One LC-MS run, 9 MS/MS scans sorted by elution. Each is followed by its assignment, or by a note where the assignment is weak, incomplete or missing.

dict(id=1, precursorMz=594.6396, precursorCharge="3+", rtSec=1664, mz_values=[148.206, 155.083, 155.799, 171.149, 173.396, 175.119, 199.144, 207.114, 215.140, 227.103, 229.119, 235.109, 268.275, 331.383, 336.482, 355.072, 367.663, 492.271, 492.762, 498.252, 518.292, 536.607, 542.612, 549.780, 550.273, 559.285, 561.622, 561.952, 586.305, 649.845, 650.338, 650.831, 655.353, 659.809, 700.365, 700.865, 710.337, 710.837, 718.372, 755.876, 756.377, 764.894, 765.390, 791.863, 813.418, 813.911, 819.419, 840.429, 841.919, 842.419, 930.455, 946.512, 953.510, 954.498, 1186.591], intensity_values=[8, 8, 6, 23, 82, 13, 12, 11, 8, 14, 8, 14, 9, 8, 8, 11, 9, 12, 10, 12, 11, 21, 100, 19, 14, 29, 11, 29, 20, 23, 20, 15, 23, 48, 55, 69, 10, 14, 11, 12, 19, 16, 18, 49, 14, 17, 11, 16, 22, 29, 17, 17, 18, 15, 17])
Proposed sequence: VGPQTISN(deam)SQ(deam)LHTELR (prob. 55%) or VGPQ(deam)TISNSQ(deam)LHTELR (prob. 25%) or VGPQ(deam)TISN(deam)SQLHTELR (prob. 15%)
Fragment ions (top candidate): y1 = 175.119, y8++ = 492.762, y4 = 518.292, y14+++ = 542.612, y9++ = 550.273, y15+++ = 561.622, y11++ = 650.338, y5 = 655.353, y12++ = 700.865, y13-H2O++ = 755.876, y13-NH3++ = 756.377, y13++ = 764.894, y13++ iso1 = 765.390, y14++ = 813.418, y15++ = 841.919, y15++ iso1 = 842.419, y10 = 1186.591

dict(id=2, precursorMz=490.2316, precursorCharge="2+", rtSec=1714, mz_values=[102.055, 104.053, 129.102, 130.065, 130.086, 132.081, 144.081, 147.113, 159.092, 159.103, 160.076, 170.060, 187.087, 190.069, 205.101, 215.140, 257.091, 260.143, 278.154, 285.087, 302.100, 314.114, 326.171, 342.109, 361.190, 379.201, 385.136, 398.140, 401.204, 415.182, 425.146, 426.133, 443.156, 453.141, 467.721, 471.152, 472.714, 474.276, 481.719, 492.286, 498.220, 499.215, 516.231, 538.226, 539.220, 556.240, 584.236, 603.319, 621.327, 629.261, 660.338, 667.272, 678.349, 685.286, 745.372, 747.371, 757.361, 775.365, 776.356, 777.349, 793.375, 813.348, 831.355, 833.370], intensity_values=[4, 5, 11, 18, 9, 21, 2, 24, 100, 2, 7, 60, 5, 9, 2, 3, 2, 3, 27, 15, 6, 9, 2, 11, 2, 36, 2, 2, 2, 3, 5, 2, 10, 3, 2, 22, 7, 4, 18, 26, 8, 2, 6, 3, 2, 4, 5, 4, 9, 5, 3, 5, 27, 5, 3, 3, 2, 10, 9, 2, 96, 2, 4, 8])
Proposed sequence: WN(deam)GELTMK (prob. 99%)
Chemical formula: C43H66N10O14S
Matched intensity: 68%
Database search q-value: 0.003
Fragment ions: imm. E = 102.055, imm. M = 104.053, y1-H2O = 129.102, y1-NH3 = 130.086, y1 = 147.113, imm. W = 159.092, int. LT = 215.140, y2-H2O = 260.143, y2 = 278.154, b2-NH3 = 285.087, int. N(deam)GE = 302.100, b3-NH3 = 342.109, y3-H2O = 361.190, y3 = 379.201, int. GELT = 401.204, int. N(deam)GEL = 415.182, b4-NH3 = 471.152, y4-H2O = 474.276, parent-NH3++ = 481.719, y4 = 492.286, b5-NH3 = 584.236, y5-H2O = 603.319, y5 = 621.327, y6-H2O = 660.338, y6 = 678.349, b6-NH3 = 685.286, y7-H2O = 775.365, y7-NH3 = 776.356, y7 = 793.375

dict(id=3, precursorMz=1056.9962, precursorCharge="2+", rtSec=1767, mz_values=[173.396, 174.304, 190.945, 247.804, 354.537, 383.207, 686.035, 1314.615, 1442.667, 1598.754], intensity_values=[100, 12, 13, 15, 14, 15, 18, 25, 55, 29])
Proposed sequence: VETNAGVGAGFSNADYEGVGAK (prob. 60%)
Fragment ions: y13 = 1314.615, y15 = 1442.667, y17 = 1598.754

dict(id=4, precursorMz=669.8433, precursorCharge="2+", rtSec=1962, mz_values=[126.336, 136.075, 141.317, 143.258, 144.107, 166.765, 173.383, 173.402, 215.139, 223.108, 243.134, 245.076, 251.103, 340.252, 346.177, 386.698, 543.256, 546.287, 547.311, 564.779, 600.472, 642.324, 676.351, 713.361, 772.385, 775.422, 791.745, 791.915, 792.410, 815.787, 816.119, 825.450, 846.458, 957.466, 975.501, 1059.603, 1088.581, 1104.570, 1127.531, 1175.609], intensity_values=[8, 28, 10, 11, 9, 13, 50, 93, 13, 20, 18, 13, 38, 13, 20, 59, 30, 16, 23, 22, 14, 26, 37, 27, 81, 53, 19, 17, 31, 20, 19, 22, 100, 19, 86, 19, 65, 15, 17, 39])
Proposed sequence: YSLQ(deam)AVEAISEK (prob. 99%)
Chemical formula: C59H95N13O22
Matched intensity: 44%
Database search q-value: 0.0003
Fragment ions: imm. Y = 136.075, int. LQ(deam)-CO = 215.139, a2 = 223.108, int. LQ(deam) = 243.134, b2 = 251.103, b3-H2O = 346.177, y5 = 547.311, y6 = 676.351, y7 = 775.422, y8 = 846.458, y9 = 975.501, y10 = 1088.581, y11 = 1175.609

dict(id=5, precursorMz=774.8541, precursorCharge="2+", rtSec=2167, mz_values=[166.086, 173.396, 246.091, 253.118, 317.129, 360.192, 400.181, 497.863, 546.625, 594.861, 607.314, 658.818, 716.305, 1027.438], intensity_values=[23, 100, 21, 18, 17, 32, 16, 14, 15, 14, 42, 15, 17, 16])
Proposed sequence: NMAPSNTPEPSIGSF (prob. 90%)
Chemical formula: C66H101N17O24S
Matched intensity: 43%
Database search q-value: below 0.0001
Fragment ions: y1 = 166.086, b2 = 246.091, y2 = 253.118, b3 = 317.129, int. PSNT = 400.181, y6 = 607.314, b7 = 716.305

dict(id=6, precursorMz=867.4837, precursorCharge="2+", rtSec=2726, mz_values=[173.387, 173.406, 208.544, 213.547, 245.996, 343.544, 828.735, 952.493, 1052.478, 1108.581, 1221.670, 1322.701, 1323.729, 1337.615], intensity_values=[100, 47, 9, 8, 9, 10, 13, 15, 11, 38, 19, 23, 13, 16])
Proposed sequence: GIGALTIGVVTRPFGFE (prob. 90%)
Chemical formula: C81H128N20O22
Matched intensity: 29%
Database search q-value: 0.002
Fragment ions: y8 = 952.493, y10 = 1108.581, y11 = 1221.670, y12 = 1322.701

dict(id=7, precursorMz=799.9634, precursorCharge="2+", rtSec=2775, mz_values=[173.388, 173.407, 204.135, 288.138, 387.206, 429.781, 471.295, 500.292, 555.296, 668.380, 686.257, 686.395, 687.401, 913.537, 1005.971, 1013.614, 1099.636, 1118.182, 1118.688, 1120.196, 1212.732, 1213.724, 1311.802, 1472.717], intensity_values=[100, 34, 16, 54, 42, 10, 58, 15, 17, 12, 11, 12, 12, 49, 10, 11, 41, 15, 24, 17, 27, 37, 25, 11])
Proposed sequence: (fo)-MKVLSVLESLPGIGK (prob. 40%)
Fragment ions: y2 = 204.135, b2 = 288.138, b3 = 387.206, y5 = 471.295, b4 = 500.292, b6-H2O = 668.380, b6 = 686.395, y9 = 913.537, y11 = 1099.636, y12 = 1212.732, y12 iso1 = 1213.724, y13 = 1311.802

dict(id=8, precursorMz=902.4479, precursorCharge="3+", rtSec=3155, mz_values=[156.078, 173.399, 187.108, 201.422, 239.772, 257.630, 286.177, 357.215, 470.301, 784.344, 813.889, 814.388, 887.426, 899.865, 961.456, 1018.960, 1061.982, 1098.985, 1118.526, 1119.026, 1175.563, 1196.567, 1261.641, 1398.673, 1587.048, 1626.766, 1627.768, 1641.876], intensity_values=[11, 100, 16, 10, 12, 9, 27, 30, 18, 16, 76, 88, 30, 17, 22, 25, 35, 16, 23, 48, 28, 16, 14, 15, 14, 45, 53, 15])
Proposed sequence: SVVALLSDFFPMTTGELIHVDGGYH (prob. 90%)
Chemical formula: C124H185N29O37S
Matched intensity: 66%
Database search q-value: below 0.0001
Fragment ions: y1 = 156.078, b2 = 187.108, b3 = 286.177, b4 = 357.215, b5 = 470.301, y7 = 784.344, y15++ = 813.889, y15++ iso1 = 814.388, y16++ = 887.426, y19++ = 1061.982, y20++ = 1118.526, y20++ iso1 = 1119.026, y11 = 1196.567, y13 = 1398.673, y15 = 1626.766, y15 iso1 = 1627.768

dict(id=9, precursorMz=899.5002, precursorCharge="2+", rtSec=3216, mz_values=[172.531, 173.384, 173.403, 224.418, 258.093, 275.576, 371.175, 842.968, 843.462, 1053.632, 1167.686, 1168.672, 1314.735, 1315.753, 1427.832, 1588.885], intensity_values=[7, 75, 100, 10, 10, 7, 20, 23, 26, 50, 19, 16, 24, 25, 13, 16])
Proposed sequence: IPC(cam)LFNPAELLLQ(deam)LR (prob. 80%)
Fragment ions: b3 = 371.175, y14++ = 842.968, y14++ iso1 = 843.462, y9 = 1053.632, y10 = 1167.686, y11 = 1314.735, y12 = 1427.832

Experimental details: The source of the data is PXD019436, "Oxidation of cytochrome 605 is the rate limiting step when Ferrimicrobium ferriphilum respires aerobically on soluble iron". Derived from Ferrimicrobium acidiphilum DSM 19497. Experimental condition: run type: fraction series; strain: DSM 19497; material: cells; fraction: basic reverse phase fraction 06. For digestion, trypsin was used. Which instrument and fragmentation? Orbitrap Fusion and HCD.